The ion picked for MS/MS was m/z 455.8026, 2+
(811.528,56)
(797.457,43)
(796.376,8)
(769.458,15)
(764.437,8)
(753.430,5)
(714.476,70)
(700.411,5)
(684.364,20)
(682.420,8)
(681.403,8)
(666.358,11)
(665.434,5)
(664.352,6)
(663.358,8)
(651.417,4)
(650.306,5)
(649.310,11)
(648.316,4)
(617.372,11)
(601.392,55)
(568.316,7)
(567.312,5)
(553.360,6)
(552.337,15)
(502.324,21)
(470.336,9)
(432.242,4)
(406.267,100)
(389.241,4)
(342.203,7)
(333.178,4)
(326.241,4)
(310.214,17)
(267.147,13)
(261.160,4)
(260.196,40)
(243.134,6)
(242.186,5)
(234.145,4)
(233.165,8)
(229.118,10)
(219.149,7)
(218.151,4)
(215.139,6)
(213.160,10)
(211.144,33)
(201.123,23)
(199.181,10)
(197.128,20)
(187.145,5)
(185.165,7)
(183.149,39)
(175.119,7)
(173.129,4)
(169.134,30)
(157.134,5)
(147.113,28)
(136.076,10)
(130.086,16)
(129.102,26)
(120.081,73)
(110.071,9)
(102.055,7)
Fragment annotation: 147.113 = y1 +K, 260.196 = y2 +L, 389.241 = y3 +E, 502.324 = y4 +L, 601.392 = y5 +V, 714.476 = y6 +L, 811.528 = y7 +P, 406.267 = y7²⁺, 197.128 = b2 +VP, 310.214 = b3 +L, 129.102 = y1-H2O, 130.086 = y1-NH3, 242.186 = y2-H2O, 169.134 = a2, 183.149 = int(PL-CO), 185.165 = int(LV-CO), 211.144 = int(PL), 213.160 = int(LV), 215.139 = int(LE-CO), 243.134 = int(LE), 326.241 = int(LVL), 342.203 = int(VLE), 552.337 = int(PLVLE), 102.055 = immonium E
Candidate: VPLVLELK (99%)
Calculated mass: 909.5899 Da; Backbone bonds with an ion: 7 of 7; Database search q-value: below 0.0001; Order taken from the database: none

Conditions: Proteins were digested with trypsin. The peptide ions were fragmented by HCD; the mass spectrometer was Orbitrap Exploris 480.